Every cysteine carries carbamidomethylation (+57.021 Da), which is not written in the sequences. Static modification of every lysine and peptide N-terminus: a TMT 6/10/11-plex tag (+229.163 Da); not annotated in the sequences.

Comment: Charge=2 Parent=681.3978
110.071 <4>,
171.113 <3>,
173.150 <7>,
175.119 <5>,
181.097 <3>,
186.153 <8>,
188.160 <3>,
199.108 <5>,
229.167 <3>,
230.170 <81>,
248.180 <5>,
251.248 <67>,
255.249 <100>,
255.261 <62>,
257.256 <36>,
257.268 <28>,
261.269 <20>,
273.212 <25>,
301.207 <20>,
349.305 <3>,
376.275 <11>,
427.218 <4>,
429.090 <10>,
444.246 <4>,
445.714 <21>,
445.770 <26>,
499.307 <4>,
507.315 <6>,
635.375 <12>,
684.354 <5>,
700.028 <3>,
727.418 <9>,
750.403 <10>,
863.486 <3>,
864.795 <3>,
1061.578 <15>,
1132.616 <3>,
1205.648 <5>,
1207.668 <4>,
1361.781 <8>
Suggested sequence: APTIDQMK
Estimated confidence: 99%
Modifications: only the fixed ones; Precursor mass error: +1.5 ppm; Matched intensity: 31%; Protein match: mitogen-activated protein kinase (A0A3Q2D9I5); Position in protein: 83-90; Protein's organism: Cyprinodon variegatus; Measured neutral mass: 1360.781 Da; Order taken from the database: P2-T3
Fragment assignments:
- 230.170: intact tag
- 273.212: a1+
- 301.207: b1+
- 376.275: y1+
- 499.307: b3+
- 507.315: y2+
- 635.375: y3+
- 727.418: b5+
- 750.403: y4+
- 863.486: y5+
- 1061.578: y7+
- 1361.781: parent+

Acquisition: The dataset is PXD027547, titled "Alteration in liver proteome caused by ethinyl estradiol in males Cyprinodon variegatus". The sample comes from Cyprinodon variegatus. Sample conditions: run type: fraction series; material: liver; sex: male; TMT mix: 5 ethinyl estradiol 100 ng/L pools and 5 solvent control (DMSO) pools; time: 7 days exposure. Enzyme used for proteolysis: trypsin. Spectra from LTQ Orbitrap Elite.